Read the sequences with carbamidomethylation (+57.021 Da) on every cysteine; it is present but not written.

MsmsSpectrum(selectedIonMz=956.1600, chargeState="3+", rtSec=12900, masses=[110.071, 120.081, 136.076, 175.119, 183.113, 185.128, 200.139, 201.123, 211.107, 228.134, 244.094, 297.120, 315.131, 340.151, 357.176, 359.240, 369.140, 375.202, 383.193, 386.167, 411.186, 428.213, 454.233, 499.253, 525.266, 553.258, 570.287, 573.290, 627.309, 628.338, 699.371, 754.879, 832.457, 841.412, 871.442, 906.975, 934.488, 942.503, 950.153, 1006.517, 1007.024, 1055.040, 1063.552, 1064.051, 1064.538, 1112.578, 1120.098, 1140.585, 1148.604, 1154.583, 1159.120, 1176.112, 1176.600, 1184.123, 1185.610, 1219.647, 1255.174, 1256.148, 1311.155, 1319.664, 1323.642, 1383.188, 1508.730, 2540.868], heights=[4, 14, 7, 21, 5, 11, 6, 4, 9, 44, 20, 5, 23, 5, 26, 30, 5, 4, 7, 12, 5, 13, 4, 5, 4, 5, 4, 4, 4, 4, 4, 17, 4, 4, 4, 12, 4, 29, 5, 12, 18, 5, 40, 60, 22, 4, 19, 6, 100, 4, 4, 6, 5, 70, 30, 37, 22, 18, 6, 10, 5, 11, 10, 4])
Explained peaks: [(175.119, "y1"), (185.128, "internal LA"), (200.139, "a2"), (211.107, "b2-NH3"), (228.134, "b2"), (244.094, "internal NE"), (297.120, "internal NEA-H2O"), (315.131, "internal NEA"), (340.151, "b3-NH3"), (357.176, "b3"), (359.240, "y3"), (386.167, "internal NEAA"), (411.186, "b4-NH3"), (428.213, "b4"), (454.233, "internal PQDL"), (499.253, "b5"), (525.266, "internal PQDLA"), (553.258, "b6-NH3"), (570.287, "b6"), (627.309, "b7"), (699.371, "y6"), (906.975, "y17 2+"), (942.503, "y18 2+"), (950.153, "precursor-NH3 3+"), (1006.517, "y19 2+"), (1007.024, "y19 2+ isotope"), (1055.040, "y20-NH3 2+"), (1063.552, "y20 2+"), (1064.051, "y20 2+ isotope"), (1120.098, "y21 2+"), (1148.604, "y22 2+"), (1154.583, "y11-NH3"), (1184.123, "y23 2+"), (1219.647, "y24 2+"), (1255.174, "y25 2+"), (1311.155, "y26-NH3 2+"), (1319.664, "y26 2+")]
Peptide call: LNEAAAGLNQAATELVQASRGTPQDLAR picked at isotope +1 (prob. 0.90)
PTMs: none
Chemical formula: C119H201N39O43
Theoretical neutral mass: 2864.4740 Da
Measured neutral mass: 2865.458 Da (M+1 peak)

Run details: The sample was obtained from Homo sapiens. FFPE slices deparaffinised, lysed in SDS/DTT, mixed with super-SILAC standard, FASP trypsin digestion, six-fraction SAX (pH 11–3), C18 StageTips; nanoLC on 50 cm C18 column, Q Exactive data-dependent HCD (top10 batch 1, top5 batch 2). Experimental condition: material: formalin-fixed paraffin-embedded tumor tissue; clinical group: diffuse large B-cell lymphoma; mixed: patient tumor and super-SILAC cell line standard; extract: tryptic peptides, strong anion exchange fractionation. The digestion used trypsin. Fragmentation was carried out by HCD.